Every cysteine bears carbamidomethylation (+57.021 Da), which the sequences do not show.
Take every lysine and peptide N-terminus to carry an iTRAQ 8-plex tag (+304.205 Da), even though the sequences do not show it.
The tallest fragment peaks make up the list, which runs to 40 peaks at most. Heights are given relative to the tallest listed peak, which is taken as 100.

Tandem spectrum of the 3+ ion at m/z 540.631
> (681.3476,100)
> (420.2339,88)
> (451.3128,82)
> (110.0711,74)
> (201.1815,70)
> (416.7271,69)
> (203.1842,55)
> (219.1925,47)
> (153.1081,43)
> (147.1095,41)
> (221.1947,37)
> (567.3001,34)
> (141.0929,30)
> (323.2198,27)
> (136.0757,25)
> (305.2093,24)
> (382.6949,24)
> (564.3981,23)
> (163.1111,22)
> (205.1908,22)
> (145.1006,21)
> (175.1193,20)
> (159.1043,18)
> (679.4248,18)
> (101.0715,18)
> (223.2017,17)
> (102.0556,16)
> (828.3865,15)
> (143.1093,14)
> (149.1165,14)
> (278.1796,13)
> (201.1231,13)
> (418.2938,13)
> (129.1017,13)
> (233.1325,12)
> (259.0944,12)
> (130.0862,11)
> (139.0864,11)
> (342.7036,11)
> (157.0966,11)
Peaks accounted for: {"cleaved tag": 305.2093, "b1": 420.2339, "y1": 451.3128, "y2": 564.3981, "b2": 567.3001, "y3": 679.4248, "b3": 681.3476, "b4": 828.3865}
ID: DFNM[Oxidation]IDLK
Posterior probability: 99%
Molecular formula: C58[13C]14H118N16[15N]2O21S; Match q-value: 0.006; Protein: DNA-directed RNA polymerase subunit (POLR1A, A0A452F461); Neutral mass: 1618.871 Da; Residues the ladder does not order: none

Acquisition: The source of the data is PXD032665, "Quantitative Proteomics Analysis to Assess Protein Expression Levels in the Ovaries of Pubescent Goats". Species: Capra hircus. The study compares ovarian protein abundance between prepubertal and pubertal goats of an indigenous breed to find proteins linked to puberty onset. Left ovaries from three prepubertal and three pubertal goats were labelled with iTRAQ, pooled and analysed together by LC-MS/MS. The sample: strain: Anhui white goat; material: ovary; itraq mix: prepubertal and pubertal ovaries. The peptides come from proteins digested with trypsin. MS used: Q Exactive HF.